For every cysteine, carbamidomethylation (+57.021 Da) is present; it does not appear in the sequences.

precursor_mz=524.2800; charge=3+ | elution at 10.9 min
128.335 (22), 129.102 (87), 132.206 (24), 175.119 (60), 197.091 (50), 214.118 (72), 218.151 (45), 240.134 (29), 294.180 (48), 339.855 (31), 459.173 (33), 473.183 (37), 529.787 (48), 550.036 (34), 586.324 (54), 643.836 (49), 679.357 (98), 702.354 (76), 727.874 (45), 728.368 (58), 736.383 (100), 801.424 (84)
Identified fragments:
ion	m/z
y2 +AK	218.151
y6	702.354
y7 +V	801.424
y9(2+) +EK	529.787
y10(2+) +I	586.324
y11(2+) +D	643.836
y12(2+) +A	679.357
y13(2+) +N	736.383
b2 +VN	214.118
y1-H2O	129.102
y13-NH3(2+)	727.874
b2-NH3	197.091
What it could be: {"VNADIEKVNQNQAK": "confident"}
Modified residues: none
Chemical formula: C65H111N21O24
Precursor error: +4.5 ppm
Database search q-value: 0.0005
From protein: Sterol-4-alpha-carboxylate 3-dehydrogenase, decarboxylating (NSDHL, Q15738)
Position in protein: 25-38
Organism: Homo sapiens
Observed mass: 1569.818 Da
Residues whose order the peaks leave open: E6-K7, N9-Q12, A13-K14

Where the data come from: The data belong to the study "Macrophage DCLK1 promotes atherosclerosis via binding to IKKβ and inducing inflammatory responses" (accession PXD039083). The sample derives from Homo sapiens. Peptides were generated by digestion with trypsin. Measured on Q Exactive Plus (HCD).